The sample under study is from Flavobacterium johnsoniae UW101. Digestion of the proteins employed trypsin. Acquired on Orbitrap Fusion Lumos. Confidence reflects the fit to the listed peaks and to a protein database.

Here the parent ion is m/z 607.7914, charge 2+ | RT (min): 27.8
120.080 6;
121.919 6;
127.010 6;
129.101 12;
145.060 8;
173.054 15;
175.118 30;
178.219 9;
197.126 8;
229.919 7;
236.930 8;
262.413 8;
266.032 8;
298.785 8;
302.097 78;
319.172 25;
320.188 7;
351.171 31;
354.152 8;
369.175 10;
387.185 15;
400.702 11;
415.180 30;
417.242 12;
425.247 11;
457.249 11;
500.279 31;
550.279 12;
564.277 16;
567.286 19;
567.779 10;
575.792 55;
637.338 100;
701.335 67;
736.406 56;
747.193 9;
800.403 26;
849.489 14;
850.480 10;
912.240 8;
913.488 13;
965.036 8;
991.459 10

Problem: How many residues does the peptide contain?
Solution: Its length is 10 residues.

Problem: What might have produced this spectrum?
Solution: N(+0.98)GELVHM(+15.99)LER
Estimated confidence: 0.99

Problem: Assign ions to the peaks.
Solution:
145.060,a2
173.054,b2
175.118,y1
302.097,b3
319.172,y5-CH4SO 2+
351.171,y5 2+
387.185,a4
400.702,y6 2+
415.180,b4
417.242,y3
425.247,y7-CH4SO 2+
457.249,y7 2+
500.279,y4-CH4SO
550.279,y9 2+
564.277,y4
575.792,p-CH4SO 2+
637.338,y5-CH4SO
701.335,y5
736.406,y6-CH4SO
800.403,y6
849.489,y7-CH4SO
913.488,y7

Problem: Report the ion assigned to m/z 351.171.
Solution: The peak at m/z 351.171 comes from y5 2+, that is, the last 5 residues (HMLER), charge 2+.

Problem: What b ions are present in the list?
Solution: b2, b3 and b4.

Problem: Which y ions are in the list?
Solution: y1, y3, y4, y5, y6, y7 and y9.

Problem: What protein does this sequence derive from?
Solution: BrxA/BrxB family bacilliredoxin (Fjoh_0924, A5FLG5), residues 104 to 113.